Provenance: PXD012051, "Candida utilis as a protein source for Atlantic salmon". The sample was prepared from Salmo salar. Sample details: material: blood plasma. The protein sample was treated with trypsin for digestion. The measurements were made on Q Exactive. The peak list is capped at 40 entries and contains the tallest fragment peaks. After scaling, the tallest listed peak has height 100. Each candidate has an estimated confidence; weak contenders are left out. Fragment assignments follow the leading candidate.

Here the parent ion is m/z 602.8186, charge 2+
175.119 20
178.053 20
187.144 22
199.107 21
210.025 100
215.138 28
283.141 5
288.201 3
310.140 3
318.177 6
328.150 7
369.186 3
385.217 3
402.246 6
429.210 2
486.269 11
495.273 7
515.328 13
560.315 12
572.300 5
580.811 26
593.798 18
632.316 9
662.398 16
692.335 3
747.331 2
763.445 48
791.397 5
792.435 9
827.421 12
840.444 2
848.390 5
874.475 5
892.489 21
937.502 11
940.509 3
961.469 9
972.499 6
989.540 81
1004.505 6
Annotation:
175.119	y1 +R
288.201	y2 +I
402.246	y3 +N
515.328	y4 +I
662.398	y5 +F
763.445	y6 +T
892.489	y7 +E
989.540	y8 +P
495.273	y8++
385.217	y3-NH3
874.475	y7-H2O
486.269	y8-H2O++
310.140	internal PET-H2O
328.150	internal PET
Top hit: SQPETFINIR
Chance of being right: 0.99
Molecular formula: C53H85N15O17
Precursor error: -1.8 ppm
Backbone bonds with an ion: 8 of 9
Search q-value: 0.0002
Protein match: Venom factor isoform X1 (LOC106592053, A0ABM3DZ83)
Species: Salmo salar
Measured neutral mass: 1203.623 Da
Residues whose order the peaks leave open: S1-Q2